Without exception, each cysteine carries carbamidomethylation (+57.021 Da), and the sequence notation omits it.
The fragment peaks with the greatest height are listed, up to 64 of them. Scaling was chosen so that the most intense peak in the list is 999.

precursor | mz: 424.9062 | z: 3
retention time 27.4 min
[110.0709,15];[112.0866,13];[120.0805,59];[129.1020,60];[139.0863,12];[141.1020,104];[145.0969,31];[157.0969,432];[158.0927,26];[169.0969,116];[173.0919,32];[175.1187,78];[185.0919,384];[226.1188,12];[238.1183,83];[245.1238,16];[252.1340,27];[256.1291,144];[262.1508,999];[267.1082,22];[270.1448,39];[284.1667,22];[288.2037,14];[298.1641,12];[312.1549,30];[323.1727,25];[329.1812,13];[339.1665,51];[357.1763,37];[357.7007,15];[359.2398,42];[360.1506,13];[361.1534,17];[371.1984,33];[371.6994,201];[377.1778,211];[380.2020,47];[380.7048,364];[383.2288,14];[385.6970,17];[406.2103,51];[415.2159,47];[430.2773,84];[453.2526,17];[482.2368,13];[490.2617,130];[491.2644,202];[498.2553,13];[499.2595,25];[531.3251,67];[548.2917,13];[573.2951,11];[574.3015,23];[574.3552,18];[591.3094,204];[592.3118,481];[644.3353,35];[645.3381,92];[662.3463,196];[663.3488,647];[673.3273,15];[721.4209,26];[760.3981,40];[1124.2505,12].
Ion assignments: 110.07 (imm(H)), 112.09 (imm(R-NH3)), 120.08 (imm(F)), 158.09 (y1-NH3), 175.12 (y1), 288.20 (y2), 298.16 (b5++), 359.24 (y3), 371.70 (b6++), 430.28 (y4), 482.24 (b4), 531.33 (y5)
Putative IDs:
1. SKHELFTAALR (0.90)
Mods: none
Calculated mass: 1271.6986 Da
Explained intensity: 10%
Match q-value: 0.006
Observed mass: 1271.697 Da

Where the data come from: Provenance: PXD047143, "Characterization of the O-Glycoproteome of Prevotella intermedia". The biological material was derived from Prevotella intermedia ATCC 25611 = DSM 20706. Recorded for this sample: strain: ATCC 25611. The proteins underwent trypsin digestion. For these measurements the instrument was Orbitrap Fusion Lumos.